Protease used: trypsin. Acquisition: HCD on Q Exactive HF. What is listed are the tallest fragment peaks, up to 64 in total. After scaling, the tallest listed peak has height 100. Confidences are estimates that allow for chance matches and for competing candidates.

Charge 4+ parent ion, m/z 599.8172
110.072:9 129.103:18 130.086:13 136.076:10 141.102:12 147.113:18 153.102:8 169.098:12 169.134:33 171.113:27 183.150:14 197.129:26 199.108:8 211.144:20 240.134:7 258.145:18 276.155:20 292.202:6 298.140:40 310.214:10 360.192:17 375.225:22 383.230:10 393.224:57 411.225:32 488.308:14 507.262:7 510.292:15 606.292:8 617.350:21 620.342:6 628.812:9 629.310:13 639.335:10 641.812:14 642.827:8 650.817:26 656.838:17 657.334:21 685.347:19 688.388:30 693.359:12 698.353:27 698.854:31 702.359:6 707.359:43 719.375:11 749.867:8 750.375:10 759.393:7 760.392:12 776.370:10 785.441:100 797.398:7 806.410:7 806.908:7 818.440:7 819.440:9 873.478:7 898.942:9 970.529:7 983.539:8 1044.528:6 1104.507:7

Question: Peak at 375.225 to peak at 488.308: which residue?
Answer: The peaks are 113.083 apart, matching leucine or isoleucine (L/I) with residue mass 113.084.

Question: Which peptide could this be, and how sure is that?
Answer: LPVYFHGRPGGMTPTPAEIVEK
How sure: firm, 99%
Alternative assignments: -

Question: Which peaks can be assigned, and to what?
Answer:
- H immonium, 110.072
- y1-H2O+, 129.103
- y1-NH3+, 130.086
- Y immonium, 136.076
- internal PA-CO, 141.102
- y1+, 147.113
- internal PA, 169.098
- internal PV-CO, 169.134
- internal TP-CO, 171.113
- a2+, 183.150
- internal PV, 197.129
- internal TP, 199.108
- b2+, 211.144
- y2-H2O+, 258.145
- y2+, 276.155
- b3-H2O+, 292.202
- internal PAE, 298.140
- b3+, 310.214
- internal PVY, 360.192
- y3+, 375.225
- y7++, 393.224
- internal PAEI, 411.225
- y4+, 488.308
- internal PVYF, 507.262
- internal PAEIV, 510.292
- y5+, 617.350
- b5+, 620.342
- internal PAEIVE, 639.335
- b12++, 656.838
- b12++ M+1, 657.334
- y6+, 688.388
- b13-H2O++, 698.353
- b13-NH3++, 698.854
- b13++, 707.359
- y7+, 785.441
- b15-H2O++, 797.398
- b15++, 806.410
- b15++ M+1, 806.908
- b8+, 970.529
- y9+, 983.539

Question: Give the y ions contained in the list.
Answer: y1, y2, y3, y4, y5, y6, y7 and y9.

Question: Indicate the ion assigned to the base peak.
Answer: The peak at m/z 785.441 is assigned to y7+, which represents the last 7 residues (PAEIVEK), charge 1+.

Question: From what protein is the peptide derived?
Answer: Ferredoxin/flavodoxin oxidoreductase,alpha subunit (CD630_01160, Q18CK8), residues 323 to 344.